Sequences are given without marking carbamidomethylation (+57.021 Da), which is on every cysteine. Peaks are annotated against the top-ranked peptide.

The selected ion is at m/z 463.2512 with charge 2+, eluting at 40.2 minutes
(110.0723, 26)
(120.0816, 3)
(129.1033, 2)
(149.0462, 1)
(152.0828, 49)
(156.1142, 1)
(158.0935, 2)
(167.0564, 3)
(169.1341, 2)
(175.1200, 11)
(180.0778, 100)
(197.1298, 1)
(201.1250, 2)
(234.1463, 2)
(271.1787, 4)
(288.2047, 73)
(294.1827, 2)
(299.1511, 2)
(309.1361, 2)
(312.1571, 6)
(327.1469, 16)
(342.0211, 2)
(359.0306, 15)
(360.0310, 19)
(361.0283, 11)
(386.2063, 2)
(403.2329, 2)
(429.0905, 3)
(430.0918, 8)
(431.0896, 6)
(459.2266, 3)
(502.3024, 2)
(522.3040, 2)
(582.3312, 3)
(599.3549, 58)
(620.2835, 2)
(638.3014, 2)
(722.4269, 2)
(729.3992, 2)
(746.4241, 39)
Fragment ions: 180.0778 b1 | 288.2047 y2 | 599.3549 y5 | 152.0828 a1 | 746.4241 y6 | 110.0723 imm(H) | 327.1469 b2 | 175.1200 y1 | 312.1571 internal PVD | 271.1787 y2-NH3 | 459.2266 internal FPVD | 120.0816 imm(F) | 582.3312 y5-NH3 | 729.3992 y6-NH3 | 158.0935 y1-NH3 | 169.1341 internal PV-CO | 299.1511 a2 | 403.2329 y3 | 502.3024 y4 | 309.1361 b2-H2O | 638.3014 b5 | 386.2063 y3-NH3 | 620.2835 b5-H2O | 197.1298 internal PV
Peptide: (+42.01)-HFPVDLR
Match probability: 99%
Calculated monoisotopic mass: 924.4818 Da | Backbone bonds with an ion: 6 of 6 | Protein match: Asialoglycoprotein receptor 2 (ASGR2, P07307) | Residues: 152-158 | Organism: Homo sapiens | Precursor neutral mass: 924.488 Da | Residues the ladder does not order: none

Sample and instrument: The sample derives from Homo sapiens. Proteins were cut into peptides with trypsin. Fragmentation mode: HCD.